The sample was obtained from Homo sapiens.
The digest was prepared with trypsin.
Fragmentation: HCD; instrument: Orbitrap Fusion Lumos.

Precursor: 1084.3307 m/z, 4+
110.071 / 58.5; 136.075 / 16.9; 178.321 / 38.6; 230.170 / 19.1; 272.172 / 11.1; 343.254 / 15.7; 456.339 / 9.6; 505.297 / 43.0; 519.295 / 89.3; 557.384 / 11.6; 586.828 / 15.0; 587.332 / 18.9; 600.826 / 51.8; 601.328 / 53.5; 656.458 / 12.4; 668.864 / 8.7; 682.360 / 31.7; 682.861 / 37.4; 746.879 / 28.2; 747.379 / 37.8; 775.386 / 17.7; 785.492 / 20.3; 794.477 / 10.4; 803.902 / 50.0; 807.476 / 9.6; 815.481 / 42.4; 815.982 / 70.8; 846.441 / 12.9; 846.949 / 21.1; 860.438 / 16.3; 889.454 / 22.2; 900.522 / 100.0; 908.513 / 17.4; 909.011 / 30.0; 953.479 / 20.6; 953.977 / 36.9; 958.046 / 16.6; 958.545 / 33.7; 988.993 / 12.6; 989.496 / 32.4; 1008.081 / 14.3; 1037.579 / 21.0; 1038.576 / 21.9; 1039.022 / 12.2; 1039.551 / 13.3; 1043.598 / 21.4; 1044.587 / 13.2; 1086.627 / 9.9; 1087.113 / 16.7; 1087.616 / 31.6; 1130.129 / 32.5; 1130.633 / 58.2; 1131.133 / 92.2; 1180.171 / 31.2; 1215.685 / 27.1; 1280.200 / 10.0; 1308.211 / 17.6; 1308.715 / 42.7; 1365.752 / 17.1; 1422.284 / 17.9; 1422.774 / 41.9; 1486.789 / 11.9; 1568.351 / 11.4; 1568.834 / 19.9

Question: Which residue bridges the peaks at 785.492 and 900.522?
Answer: That is a gap of 115.030, so it matches aspartate (D) (residue mass 115.027).

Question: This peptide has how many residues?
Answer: 39 amino acid residues.

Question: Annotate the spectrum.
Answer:
  110.071 H immonium
  136.075 Y immonium
  230.170 cleaved tag
  272.172 y2
  343.254 b1
  456.339 b2
  519.295 b7++
  557.384 b3
  600.826 b8++
  601.328 b8++ 13C
  656.458 b4
  682.360 b9++
  682.861 b9++ 13C
  746.879 b10++
  747.379 b10++ 13C
  775.386 b11++
  785.492 b5
  803.902 b12++
  815.481 y15++
  815.982 y15++ 13C
  860.438 b13++
  900.522 b6
  908.513 y17++
  909.011 y17++ 13C
  953.479 b15++
  953.977 b15++ 13C
  958.046 y18++
  958.545 y18++ 13C
  988.993 b16++
  1037.579 b7
  1038.576 b7 13C
  1086.627 y21++
  1130.129 y22++
  1130.633 y22++ 13C
  1131.133 y22++ 13C2
  1308.211 y26++
  1308.715 y26++ 13C

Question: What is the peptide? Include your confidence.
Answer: [TMT6plex]-ILTVEDHYYEGGIGEAVSSAVVGEPGITVTHLAVNRVPR
Posterior probability: 99%